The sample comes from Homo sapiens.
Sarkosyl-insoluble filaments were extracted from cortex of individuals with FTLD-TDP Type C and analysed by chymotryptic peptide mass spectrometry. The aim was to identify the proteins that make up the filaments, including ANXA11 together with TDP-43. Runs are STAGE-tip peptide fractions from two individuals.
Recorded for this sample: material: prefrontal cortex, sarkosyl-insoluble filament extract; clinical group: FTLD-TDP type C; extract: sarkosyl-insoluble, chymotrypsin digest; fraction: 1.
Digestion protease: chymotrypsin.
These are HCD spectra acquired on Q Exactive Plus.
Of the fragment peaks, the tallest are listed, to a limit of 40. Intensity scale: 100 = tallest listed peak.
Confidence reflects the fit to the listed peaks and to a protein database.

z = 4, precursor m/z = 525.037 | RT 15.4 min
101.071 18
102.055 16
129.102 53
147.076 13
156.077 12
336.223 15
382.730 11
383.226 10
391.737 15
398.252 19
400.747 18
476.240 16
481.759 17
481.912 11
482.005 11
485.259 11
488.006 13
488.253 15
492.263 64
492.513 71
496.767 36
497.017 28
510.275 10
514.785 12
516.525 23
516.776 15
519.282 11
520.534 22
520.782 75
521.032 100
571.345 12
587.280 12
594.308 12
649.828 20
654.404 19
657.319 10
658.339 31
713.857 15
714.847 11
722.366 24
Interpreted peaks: 336.223 y5(2+), 400.747 y6(2+), 594.308 y9(2+), 658.339 y10(2+), 722.366 y11(2+), 481.912 y11(3+), 398.252 b3, 654.404 b5, 391.737 b6(2+), 713.857 b11(2+), 476.240 b11(3+), 649.828 y10-NH3(2+), 382.730 b6-H2O(2+), 383.226 b6-NH3(2+), 520.534 precursor-H2O(4+), 520.782 precursor-NH3(4+), 101.071 Q immonium, 102.055 E immonium, 521.032 precursor-NH3(4+) isotope
Proposed peptide: RIQQKQQEEEERARRL
Est. probability: 90%
Modifications: none | Theoretical neutral mass: 2096.1199 Da | Explained intensity: 50% | Bonds covered: 6 of 15 | Organism: Homo sapiens | Observed mass: 2096.119 Da